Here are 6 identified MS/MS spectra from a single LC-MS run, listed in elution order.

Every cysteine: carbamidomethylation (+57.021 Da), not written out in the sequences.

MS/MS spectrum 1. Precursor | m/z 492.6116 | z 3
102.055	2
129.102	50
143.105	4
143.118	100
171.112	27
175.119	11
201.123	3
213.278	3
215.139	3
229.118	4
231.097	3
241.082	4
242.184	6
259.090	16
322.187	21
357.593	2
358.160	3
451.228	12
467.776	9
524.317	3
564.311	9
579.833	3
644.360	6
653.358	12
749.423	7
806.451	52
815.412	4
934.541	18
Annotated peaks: 175.119 is y(1) +R, 322.187 is y(2) +F, 451.228 is y(3) +E, 564.311 is y(4) +I, 749.423 is y(6) +GK, 806.451 is y(7) +G, 934.541 is y(8) +K, 467.776 is y(8)^2, 524.317 is y(9)^2 +I, 653.358 is y(11)^2 +EE, 171.112 is b(2) +AV, 579.833 is y(10)-H2O^2, 644.360 is y(11)-H2O^2, 143.118 is a(2), 201.123 is internal VE-CO, 229.118 is internal VE, 231.097 is internal EE-CO, 241.082 is internal EE-H2O, 242.184 is internal IK, 259.090 is internal EE, 358.160 is internal VEE, 102.055 is imm. E
Peptide: AVEEIKGGKIEFR (confidence 0.99)
Monoisotopic mass: 1474.8144 Da | Precursor error: -1.0 ppm

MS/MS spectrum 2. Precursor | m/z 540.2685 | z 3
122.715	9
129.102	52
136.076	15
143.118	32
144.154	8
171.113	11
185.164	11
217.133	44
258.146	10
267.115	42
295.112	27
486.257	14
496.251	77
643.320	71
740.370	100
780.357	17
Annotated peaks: 496.251 is y(4), 643.320 is y(5) +F, 740.370 is y(6) +P, 295.112 is b(2) +MY, 780.357 is b(6), 267.115 is a(2), 258.146 is internal KE, 486.257 is internal VKEE, 136.076 is imm. Y
Peptide: MYVKEEVPFYTGR (confidence 0.90)
Monoisotopic mass: 1617.7861 Da | Precursor error: -1.5 ppm

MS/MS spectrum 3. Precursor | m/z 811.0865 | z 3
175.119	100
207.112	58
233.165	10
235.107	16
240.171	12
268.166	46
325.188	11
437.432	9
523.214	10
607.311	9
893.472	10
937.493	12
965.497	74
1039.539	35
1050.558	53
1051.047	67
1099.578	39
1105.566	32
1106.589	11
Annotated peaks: 175.119 is y(1) +R, 1105.566 is y(9), 893.472 is y(14)^2, 965.497 is y(16)^2 +GS, 1050.558 is y(18)^2 +GL, 235.107 is b(2) +YA, 523.214 is y(4)-NH3, 937.493 is b(17)-H2O^2, 207.112 is a(2), 268.166 is internal PGL, 325.188 is internal PGLG
Peptide: YAPGLGSYTFLRPQQVISYDR (confidence 0.90)
Monoisotopic mass: 2430.2332 Da | Precursor error: +1.8 ppm

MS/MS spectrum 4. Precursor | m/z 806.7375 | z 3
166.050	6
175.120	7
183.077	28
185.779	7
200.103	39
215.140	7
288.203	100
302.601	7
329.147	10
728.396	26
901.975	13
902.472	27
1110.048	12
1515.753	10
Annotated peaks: 175.120 is y(1) +R, 288.203 is y(2) +I, 728.396 is y(6), 901.975 is y(15)^2, 1110.048 is y(19)^2, 200.103 is b(2) +AQ, 329.147 is b(3) +E, 183.077 is b(2)-NH3, 902.472 is y(15)^2 13C
Peptide: AQESAEPFAERFDLVPEVDIR (confidence 0.90)
Monoisotopic mass: 2417.1863 Da | Precursor error: +1.8 ppm

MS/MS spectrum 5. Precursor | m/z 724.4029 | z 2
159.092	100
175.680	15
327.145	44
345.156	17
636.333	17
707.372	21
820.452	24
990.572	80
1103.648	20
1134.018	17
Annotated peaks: 636.333 is y(6), 707.372 is y(7) +A, 820.452 is y(8) +L, 990.572 is y(10) +GI, 1103.648 is y(11) +L, 345.156 is b(3) +ASW, 327.145 is b(3)-H2O, 159.092 is imm. W
Peptide: ASWLGILAGGDFIK (confidence 0.90)
Monoisotopic mass: 1446.7871 Da | Precursor error: +2.9 ppm

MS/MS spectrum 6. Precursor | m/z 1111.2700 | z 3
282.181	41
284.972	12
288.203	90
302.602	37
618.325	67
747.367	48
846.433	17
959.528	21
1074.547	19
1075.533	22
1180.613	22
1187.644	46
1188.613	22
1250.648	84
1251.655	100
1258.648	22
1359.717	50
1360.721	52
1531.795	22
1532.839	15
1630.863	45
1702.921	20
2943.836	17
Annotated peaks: 288.203 is y(2) +LR, 618.325 is y(6), 747.367 is y(7) +E, 846.433 is y(8) +V, 959.528 is y(9) +L, 1074.547 is y(10) +D, 1187.644 is y(11) +L, 1258.648 is y(12) +A, 1359.717 is y(13) +T, 1250.648 is b(11), 1630.863 is b(15), 282.181 is internal LAP, 1251.655 is b(11) 13C, 1360.721 is y(13) 13C
Peptide: SRPYLFSNTLAPAIVAGTLTALDLVEGSADLR (confidence 0.90)
Monoisotopic mass: 3330.7824 Da | Precursor error: +1.7 ppm

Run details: The sample under study is from Microbacterium sp. Digestion enzyme: trypsin. The experiment used Q Exactive HF as its mass spectrometer.